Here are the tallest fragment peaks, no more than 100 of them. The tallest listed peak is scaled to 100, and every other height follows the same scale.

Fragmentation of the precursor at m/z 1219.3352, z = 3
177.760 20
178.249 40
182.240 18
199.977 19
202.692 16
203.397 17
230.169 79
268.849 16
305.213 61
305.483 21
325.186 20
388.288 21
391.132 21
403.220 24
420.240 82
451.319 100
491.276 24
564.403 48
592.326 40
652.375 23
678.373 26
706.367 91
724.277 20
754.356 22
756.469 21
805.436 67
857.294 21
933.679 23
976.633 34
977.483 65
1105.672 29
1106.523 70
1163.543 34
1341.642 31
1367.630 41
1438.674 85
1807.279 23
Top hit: (tmtpro)-DATNVGDEGGFAPNILENK(tmtpro)EGLELLK(tmtpro)
P(correct): 0.99
Mods: a TMTpro tag on the N-terminus, a TMTpro tag on K19 and a TMTpro tag on K26
Chemical formula: C143[13C]21H266N34[15N]6O52
Intensity explained: 65%
Bond coverage: 14 of 25
Protein: Alpha-enolase (ENO1, P06733)
Protein positions: 203-228
Stretches of unproven order: G6-D7, G10-F11, P13-K19, G21-L24
Annotated peaks:
451.319  y1 +K(tmtpro)
564.403  y2 +L
976.633  y6
1105.672  y7 +E
420.240  b1 +(tmtpro)-D
491.276  b2 +A
592.326  b3 +T
706.367  b4 +N
805.436  b5 +V
977.483  b7 +GD
1106.523  b8 +E
1163.543  b9 +G
1367.630  b11 +GF
1438.674  b12 +A
678.373  a4
325.186  int(PNI)
305.213  cleaved tag

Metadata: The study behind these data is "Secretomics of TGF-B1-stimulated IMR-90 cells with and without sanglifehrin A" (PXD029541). This sample is of Homo sapiens origin. Recorded for this sample: strain: IMR-90; material: lung fibroblast culture supernatant (secretome); method: TMT multiplexed, Orbitrap Fusion Lumos; extract: tryptic peptides. Enzymatic digestion was performed using trypsin.